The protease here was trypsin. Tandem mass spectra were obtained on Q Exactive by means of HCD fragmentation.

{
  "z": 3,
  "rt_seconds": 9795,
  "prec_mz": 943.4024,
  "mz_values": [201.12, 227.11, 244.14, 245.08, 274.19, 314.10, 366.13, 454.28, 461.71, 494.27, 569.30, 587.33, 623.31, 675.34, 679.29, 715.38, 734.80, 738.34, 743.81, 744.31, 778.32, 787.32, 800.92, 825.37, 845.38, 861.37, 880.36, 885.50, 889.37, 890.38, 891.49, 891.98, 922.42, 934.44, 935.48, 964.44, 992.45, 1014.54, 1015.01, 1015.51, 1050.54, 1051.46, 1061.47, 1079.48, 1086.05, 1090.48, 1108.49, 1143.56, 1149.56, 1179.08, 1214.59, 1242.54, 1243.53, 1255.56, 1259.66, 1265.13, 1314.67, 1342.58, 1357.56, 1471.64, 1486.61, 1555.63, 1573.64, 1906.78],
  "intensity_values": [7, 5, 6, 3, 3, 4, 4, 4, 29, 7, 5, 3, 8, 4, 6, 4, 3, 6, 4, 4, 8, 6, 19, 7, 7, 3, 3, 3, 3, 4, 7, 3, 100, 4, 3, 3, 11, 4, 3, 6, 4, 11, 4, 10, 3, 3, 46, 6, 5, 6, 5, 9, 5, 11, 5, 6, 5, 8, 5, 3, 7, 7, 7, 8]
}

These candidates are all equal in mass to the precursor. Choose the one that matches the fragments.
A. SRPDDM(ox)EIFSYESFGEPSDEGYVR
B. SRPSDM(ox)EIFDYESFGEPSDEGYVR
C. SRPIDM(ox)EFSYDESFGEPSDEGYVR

Answer: C
How many b and y ions does each candidate match? 22 for A, 22 for B and 26 for C.

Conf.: almost certain, 99%
Annotated peaks: y8 922.42, y10 1108.49, y8^2+ 461.71, y11 1255.56, b8 992.45, y9 1051.46, b9 1079.48, b10 1242.54, b13-18^2+ 778.32, y5 623.31, y12 1342.58, b16 1906.78, b13 1573.64, y7 825.37, y4 494.27, b12 1486.61, b13-18 1555.63, b7 845.38, b2 244.14, b11^2+ 679.29, b13^2+ 787.32, y6 738.34, b2-17 227.11, b11 1357.56, b5 569.30, b9-18 1061.47, b4 454.28, b12^2+ isotope 744.31, b12^2+ 743.81, int SYD 366.13, b12-18^2+ 734.80, y10-18 1090.48, b15-18^2+ 880.36, b15^2+ 889.37, int DE 245.08, y2 274.19